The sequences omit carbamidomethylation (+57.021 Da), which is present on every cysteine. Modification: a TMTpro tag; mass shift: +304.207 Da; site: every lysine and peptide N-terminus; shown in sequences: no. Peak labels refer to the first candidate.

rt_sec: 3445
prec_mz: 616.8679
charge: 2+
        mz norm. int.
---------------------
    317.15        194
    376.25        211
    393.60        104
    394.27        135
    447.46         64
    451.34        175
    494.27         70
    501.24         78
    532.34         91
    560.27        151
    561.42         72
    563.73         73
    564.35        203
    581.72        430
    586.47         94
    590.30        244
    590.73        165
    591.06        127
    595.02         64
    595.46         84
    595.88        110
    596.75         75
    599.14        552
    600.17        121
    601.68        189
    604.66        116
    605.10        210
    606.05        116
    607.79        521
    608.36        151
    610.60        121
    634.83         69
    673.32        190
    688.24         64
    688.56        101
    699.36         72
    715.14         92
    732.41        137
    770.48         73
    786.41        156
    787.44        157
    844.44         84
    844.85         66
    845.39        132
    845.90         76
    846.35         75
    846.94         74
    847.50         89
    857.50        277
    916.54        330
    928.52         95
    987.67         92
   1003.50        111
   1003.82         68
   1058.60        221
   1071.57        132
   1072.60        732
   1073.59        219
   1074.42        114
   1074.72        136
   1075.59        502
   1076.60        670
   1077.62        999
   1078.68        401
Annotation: 317.15 -> y(3), 376.25 -> b(1), 532.34 -> a(3), 560.27 -> b(3), 561.42 -> b(3) isotope, 607.79 -> parent-H2O 2+, 673.32 -> y(7), 770.48 -> b(6)-NH3, 786.41 -> y(8), 787.44 -> b(6), 857.50 -> y(9), 916.54 -> b(7), 987.67 -> b(8), 1058.60 -> b(9)
Proposed sequence: AALGAVEAAR
Confidence: almost certain
Precursor mass error: +0.3 ppm; Share of listed intensity explained: 23%; Cleavages seen: 7 of 9; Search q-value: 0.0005; Source protein: Exoenzymes regulatory protein AepA (KY5_6450c, A0A291QIT0); Position in protein: 367-376; Organism: Streptomyces formicae; Precursor neutral mass: 1231.721 Da; Order not fixed by the main ion series: G4-V6

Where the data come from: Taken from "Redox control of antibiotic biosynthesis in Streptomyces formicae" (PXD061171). The sample originates from Streptomyces formicae. The sample: material: whole-cell biomass; medium: SFM agar; time: 5 days growth. Proteins were digested with trypsin. Data were collected with CID fragmentation on Orbitrap Eclipse. Fragment tolerance: 0.5 m/z.